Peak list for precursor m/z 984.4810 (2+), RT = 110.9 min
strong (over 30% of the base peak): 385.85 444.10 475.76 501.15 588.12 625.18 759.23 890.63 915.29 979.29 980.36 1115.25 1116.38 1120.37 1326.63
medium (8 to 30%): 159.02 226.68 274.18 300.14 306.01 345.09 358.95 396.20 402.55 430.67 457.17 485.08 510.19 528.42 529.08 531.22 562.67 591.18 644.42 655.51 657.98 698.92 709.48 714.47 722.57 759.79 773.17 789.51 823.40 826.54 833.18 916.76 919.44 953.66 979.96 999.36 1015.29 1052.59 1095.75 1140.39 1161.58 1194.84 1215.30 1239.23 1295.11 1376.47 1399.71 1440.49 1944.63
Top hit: SVLIDNFTVPM[+15.9949]M[+15.9949]QDAVR (prob. 99%)
Elemental formula: C84H138N22O28S2
Precursor error: -0.9 ppm
Share of listed intensity explained: 21%
Cleavages seen: 9 of 16
Neutral mass: 1966.947 Da
Residues whose order the peaks leave open: S1-L3, I4-D5, P10-M12, Q13-D14, V16-R17
Ions assigned: 979.29 -> y8, 890.63 -> b8, 1326.63 -> y11, 588.12 -> y5, 625.18 -> b6-NH3, 274.18 -> y2, 510.19 -> b5-H2O, 528.42 -> b5, 1440.49 -> y12, 300.14 -> b3, 345.09 -> y3, 789.51 -> b7, 159.02 -> a2, 1161.58 -> y10-H2O

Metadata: Species sampled: Cupriavidus necator H16. Experimental condition: strain: H16 (ATCC 17699); material: cell pellet; medium: defined minimal medium DSM 55 modified. The proteins were cleaved with trypsin. Run on Orbitrap Fusion Lumos. Fragment tolerance: 0.5 m/z.